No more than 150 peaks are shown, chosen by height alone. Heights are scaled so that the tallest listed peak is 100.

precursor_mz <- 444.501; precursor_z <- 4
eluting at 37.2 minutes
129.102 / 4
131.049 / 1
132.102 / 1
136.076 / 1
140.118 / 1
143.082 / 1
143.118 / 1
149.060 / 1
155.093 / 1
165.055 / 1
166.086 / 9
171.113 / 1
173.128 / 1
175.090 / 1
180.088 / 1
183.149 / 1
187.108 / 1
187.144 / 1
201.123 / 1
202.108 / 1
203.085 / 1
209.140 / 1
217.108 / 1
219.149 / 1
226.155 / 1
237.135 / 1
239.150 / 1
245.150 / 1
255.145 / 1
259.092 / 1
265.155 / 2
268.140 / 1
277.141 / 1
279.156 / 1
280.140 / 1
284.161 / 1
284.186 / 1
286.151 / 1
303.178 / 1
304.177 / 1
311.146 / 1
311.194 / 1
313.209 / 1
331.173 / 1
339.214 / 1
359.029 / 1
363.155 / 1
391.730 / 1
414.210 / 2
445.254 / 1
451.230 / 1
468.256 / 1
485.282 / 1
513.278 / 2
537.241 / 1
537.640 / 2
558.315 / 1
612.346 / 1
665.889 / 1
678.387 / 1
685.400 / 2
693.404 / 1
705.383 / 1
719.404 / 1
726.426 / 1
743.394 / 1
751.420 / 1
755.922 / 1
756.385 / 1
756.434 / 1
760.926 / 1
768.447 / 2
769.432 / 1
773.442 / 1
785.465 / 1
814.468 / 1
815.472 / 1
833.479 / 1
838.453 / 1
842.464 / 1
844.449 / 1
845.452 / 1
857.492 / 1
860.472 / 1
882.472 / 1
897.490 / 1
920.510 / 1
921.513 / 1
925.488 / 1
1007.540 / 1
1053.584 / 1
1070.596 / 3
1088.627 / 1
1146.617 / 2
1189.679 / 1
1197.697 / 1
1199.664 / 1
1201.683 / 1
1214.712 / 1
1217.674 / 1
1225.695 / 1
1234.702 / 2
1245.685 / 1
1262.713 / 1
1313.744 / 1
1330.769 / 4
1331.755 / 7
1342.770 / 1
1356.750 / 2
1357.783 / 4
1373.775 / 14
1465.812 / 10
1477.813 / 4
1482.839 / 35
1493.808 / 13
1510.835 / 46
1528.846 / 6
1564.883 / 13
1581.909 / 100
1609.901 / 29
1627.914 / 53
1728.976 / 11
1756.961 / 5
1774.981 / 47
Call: (ac)-SRQVVRSSKFRHVF
Confidence: 99%
PTMs: acetylation on the N-terminus
Molecular formula: C79H127N27O20
Calculated monoisotopic mass: 1773.9751 Da
Explained intensity: 68%
Species: Homo sapiens
Observed mass: 1773.975 Da
Order not shown by the fragments: S1-R2
Peak annotations: [(166.09, "y1"), (209.14, "internal HV-CO"), (237.14, "internal HV"), (265.16, "y2"), (268.14, "b2-H2O"), (286.15, "b2"), (304.18, "internal FR"), (331.17, "internal RSS"), (414.21, "b3"), (485.28, "a4"), (513.28, "b4"), (558.32, "y4"), (612.35, "b5"), (678.39, "b11-H2O++"), (705.38, "y5"), (751.42, "b6-NH3"), (755.92, "b12++"), (768.45, "b6"), (814.47, "y13-H2O++"), (833.48, "y6"), (838.45, "b7-NH3"), (920.51, "y7"), (921.51, "y7 isotope"), (925.49, "b8-NH3"), (1007.54, "y8"), (1053.58, "b9-NH3"), (1146.62, "y9-NH3"), (1189.68, "a10"), (1199.66, "b10-H2O"), (1217.67, "b10"), (1245.69, "y10-NH3"), (1262.71, "y10"), (1356.75, "b11-NH3"), (1373.78, "b11"), (1482.84, "a12"), (1493.81, "b12-NH3"), (1510.84, "b12"), (1581.91, "a13"), (1609.90, "b13"), (1774.98, "precursor")]

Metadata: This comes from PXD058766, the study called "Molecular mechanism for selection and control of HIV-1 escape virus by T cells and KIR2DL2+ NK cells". Species listed for the study: Homo sapiens and Human immunodeficiency virus 1. The sample: strain: CD4.221-C*12:02; material: B lymphoblastoid cells; treatment: HIV-1 NL4-3 PolV472A infection; genotype: virus Pol V472A mutant; time: 3 days post infection; extract: HLA class I peptides (W6/32 immunoprecipitation); fraction: even fraction pool. Digestion: none; peptides measured without protease treatment. The peptides were measured on Q Exactive HF.